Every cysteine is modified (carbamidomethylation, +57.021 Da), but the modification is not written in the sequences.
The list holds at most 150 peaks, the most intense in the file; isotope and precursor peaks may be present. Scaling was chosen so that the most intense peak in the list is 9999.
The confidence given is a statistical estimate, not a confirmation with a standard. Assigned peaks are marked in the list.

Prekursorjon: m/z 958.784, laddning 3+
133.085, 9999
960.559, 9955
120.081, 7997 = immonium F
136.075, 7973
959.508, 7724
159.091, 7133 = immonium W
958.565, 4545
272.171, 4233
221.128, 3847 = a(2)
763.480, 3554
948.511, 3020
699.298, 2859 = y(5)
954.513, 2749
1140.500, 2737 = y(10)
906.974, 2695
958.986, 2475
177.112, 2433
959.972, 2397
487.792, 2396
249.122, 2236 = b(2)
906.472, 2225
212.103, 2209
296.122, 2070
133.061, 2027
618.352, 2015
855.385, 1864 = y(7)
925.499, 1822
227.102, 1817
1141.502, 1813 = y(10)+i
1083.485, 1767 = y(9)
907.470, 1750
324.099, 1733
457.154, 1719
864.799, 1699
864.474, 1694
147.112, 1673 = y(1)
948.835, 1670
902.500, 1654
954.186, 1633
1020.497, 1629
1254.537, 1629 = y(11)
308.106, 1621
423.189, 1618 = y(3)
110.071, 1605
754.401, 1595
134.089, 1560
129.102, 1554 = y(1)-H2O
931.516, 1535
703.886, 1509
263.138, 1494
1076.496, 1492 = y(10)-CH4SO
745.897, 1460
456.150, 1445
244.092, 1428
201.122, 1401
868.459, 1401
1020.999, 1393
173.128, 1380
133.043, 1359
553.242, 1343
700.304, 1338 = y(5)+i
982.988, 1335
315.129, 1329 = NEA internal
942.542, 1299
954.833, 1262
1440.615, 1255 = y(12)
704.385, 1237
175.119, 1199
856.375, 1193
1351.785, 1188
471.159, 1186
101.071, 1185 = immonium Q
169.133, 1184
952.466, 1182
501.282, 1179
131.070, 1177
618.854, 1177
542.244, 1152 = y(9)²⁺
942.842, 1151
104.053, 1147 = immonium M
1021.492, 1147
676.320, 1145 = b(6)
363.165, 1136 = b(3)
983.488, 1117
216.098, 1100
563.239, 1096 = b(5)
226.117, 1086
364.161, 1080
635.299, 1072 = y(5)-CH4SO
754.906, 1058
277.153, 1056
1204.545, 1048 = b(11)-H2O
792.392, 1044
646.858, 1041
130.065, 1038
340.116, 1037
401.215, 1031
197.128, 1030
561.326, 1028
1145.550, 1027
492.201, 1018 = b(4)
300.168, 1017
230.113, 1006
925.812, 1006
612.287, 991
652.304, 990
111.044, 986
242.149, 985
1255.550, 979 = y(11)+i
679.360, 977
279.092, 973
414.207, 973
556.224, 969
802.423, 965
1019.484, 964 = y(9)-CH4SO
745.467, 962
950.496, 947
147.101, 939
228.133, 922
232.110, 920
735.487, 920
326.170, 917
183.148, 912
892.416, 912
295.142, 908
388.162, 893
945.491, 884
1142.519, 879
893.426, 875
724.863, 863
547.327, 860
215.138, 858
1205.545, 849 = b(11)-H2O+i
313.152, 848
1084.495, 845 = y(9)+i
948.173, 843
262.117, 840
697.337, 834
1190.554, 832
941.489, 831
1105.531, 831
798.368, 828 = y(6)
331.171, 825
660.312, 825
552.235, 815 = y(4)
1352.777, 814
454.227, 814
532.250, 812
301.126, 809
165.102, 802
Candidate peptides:
  TFNEALDTTQTVIWNGPMGVFEM[Oxidation]EK (99%)
Elemental formula: C127H192N30O42S2; Calculated mass: 2873.3252 Da; Cleavages seen: 15 of 24; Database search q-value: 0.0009; Neutral mass: 2873.330 Da

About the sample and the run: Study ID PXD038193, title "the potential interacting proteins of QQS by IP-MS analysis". In terms of species, the sample is from Arabidopsis thaliana. Cleaved with trypsin. Acquired on LTQ with HCD.